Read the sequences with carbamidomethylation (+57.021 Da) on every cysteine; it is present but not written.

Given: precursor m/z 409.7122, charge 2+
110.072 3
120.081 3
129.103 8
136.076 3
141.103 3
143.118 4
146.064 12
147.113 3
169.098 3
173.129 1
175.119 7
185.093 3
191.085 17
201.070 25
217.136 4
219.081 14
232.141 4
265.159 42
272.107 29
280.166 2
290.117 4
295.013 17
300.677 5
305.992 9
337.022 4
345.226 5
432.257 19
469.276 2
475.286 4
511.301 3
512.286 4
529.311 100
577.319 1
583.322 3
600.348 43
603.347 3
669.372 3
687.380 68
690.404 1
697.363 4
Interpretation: MSAPSLGR
Est. probability: 99%
Mods: none
Formula: C33H59N11O11S
Matched intensity: 82%
Cleavages seen: 7 of 7
From protein: Activating molecule in BECN1-regulated autophagy protein 1 (AMBRA1, Q9C0C7)
Taxon: Homo sapiens
Precursor neutral mass: 817.410 Da
Order not fixed by the main ion series: none
Peak labels: 141.103: internal AP-CO; 169.098: internal AP; 175.119: y1; 185.093: internal PS; 191.085: a2; 201.070: b2-H2O; 219.081: b2; 232.141: y2; 265.159: y5++; 272.107: b3-H2O; 290.117: b3; 300.677: y6++; 345.226: y3; 432.257: y4; 511.301: y5-H2O; 512.286: y5-NH3; 529.311: y5; 583.322: y6-NH3; 600.348: y6; 669.372: y7-H2O; 687.380: y7

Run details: Biological source: Homo sapiens. Digestion enzyme: trypsin. The peptide ions were fragmented by HCD.